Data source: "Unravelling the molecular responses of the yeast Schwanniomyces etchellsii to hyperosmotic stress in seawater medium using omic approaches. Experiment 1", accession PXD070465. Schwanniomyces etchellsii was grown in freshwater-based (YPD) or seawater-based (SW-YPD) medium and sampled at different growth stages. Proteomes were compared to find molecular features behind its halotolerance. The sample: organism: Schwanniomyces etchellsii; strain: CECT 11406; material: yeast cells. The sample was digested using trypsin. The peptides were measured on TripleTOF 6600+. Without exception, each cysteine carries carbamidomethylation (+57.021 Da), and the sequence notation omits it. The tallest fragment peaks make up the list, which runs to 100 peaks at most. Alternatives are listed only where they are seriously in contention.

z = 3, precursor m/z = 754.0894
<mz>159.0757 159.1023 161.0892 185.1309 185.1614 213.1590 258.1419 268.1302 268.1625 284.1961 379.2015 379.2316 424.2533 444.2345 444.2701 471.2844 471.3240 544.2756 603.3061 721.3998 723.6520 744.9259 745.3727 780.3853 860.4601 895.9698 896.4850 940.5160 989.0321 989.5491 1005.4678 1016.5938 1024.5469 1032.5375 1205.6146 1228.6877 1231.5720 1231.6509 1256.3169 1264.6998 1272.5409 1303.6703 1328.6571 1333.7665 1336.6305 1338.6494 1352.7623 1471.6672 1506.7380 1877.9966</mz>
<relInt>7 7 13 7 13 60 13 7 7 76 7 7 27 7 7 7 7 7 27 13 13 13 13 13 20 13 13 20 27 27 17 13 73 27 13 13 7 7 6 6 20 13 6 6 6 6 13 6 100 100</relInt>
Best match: VLAVSAGSSSIKKGETLQDTIR (confidence 0.90)
Mods: none; Chemical formula: C96H170N28O34; Mass error: +1.3 ppm; Intensity explained: 46%; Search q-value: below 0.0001; Observed mass: 2259.246 Da
Interpreted peaks: 159.0757 = int SA | 185.1614 = a2+ | 213.1590 = b2+ | 258.1419 = int AVS | 284.1961 = b3+ | 744.9259 = y13++ | 860.4601 = y16++ | 895.9698 = y17++ | 989.0321 = y19++ | 1024.5469 = y20++ | 1032.5375 = y9+ | 1877.9966 = y18+